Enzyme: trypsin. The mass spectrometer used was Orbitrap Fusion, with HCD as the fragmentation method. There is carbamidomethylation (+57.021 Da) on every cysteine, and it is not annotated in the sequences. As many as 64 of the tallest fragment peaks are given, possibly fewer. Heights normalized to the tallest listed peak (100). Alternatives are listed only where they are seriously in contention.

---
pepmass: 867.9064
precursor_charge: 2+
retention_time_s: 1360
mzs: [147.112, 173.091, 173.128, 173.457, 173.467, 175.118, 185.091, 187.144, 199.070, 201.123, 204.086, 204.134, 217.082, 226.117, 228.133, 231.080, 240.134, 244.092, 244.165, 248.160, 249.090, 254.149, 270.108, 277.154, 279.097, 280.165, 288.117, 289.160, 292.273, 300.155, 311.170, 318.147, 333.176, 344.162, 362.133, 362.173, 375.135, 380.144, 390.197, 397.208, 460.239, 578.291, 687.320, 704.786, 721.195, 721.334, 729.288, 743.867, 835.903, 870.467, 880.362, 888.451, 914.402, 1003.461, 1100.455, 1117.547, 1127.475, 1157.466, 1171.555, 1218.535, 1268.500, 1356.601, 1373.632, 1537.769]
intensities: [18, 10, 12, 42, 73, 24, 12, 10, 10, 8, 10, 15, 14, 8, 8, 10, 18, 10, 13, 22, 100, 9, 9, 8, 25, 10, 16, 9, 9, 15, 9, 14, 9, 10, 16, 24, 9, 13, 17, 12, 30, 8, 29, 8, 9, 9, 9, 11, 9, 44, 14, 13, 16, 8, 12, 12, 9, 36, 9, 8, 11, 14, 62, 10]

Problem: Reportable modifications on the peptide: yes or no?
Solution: Yes, modified as follows: oxidation on M1.

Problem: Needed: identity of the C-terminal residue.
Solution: Lysine, written K.

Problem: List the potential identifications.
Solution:
1. M[Oxidation]TLPCLDENGKPDTK (0.99)

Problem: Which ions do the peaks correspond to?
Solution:
m/z 147.112: y1
m/z 185.091: b2-CH4SO
m/z 231.080: b2-H2O
m/z 248.160: y2
m/z 249.090: b2
m/z 344.162: b3-H2O
m/z 362.173: b3
m/z 460.239: y4
m/z 687.320: y12^2
m/z 729.288: int. PCLDEN
m/z 743.867: y13^2
m/z 835.903: precursor-CH4SO^2
m/z 1003.461: y9
m/z 1356.601: y12-NH3
m/z 1373.632: y12

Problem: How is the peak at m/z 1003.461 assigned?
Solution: Identity of m/z 1003.461: y9 - the last 9 residues (DENGKPDTK), charge 1+.

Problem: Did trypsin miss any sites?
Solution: No site was missed.

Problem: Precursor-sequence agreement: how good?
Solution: By calculation the m/z is 867.9055, which means an error of +1.1 ppm.

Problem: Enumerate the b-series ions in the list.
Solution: b2 and b3.